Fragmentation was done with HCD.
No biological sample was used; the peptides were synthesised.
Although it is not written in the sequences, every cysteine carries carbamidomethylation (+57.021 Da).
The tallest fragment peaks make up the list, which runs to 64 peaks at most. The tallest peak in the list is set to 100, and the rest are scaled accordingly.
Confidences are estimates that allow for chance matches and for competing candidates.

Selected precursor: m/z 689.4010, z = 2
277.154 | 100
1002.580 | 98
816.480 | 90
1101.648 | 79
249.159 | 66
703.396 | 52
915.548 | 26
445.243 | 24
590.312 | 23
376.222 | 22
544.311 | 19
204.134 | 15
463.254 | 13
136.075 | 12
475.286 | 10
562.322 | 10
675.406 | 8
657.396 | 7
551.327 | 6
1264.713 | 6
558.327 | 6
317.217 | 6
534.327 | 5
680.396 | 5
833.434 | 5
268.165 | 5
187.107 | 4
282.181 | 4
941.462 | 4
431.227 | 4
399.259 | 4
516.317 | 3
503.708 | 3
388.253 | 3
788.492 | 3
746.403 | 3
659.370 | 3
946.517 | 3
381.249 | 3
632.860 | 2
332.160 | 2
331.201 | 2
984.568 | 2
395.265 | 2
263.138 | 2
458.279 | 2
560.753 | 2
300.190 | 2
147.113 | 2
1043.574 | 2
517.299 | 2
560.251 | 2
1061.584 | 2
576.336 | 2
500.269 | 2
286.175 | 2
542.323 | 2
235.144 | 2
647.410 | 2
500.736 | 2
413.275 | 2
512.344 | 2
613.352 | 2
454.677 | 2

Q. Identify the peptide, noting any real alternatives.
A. LYVSVLIDSAIGK - 0.99

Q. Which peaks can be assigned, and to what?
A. 136.08: immonium Y, 147.11: y1, 187.11: y2-17, 204.13: y2, 235.14: YV-28 internal, 249.16: a2, 263.14: YV internal, 268.17: VSV-18 internal, 277.15: b2, 286.18: VSV internal, 300.19: y3-17, 317.22: y3, 376.22: b3, 388.25: y4, 399.26: VSVL internal, 413.28: SVLI internal, 445.24: b4-18, 458.28: y9^2, 463.25: b4, 475.29: y5, 534.33: a5, 542.32: y11-18^2, 544.31: b5-18, 551.33: y11^2, 562.32: b5, 590.31: y6, 632.86: y12^2, 647.41: a6, 657.40: b6-18, 675.41: b6, 680.40: precursor-18^2, 703.40: y7, 788.49: b7, 816.48: y8, 915.55: y9, 984.57: y10-18, 1002.58: y10, 1043.57: b10-18, 1061.58: b10, 1101.65: y11, 1264.71: y12

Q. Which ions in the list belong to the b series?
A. b2, b3, b4, b5, b6, b7 and b10.

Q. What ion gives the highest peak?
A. m/z: 277.154 | Ion: b2 | Description: the first 2 residues (LY), charge 1+

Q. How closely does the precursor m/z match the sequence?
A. The mass error is -3.0 ppm, as the calculated m/z is 689.4030.

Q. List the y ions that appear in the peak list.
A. y1, y2, y3, y4, y5, y6, y7, y8, y9, y10, y11 and y12.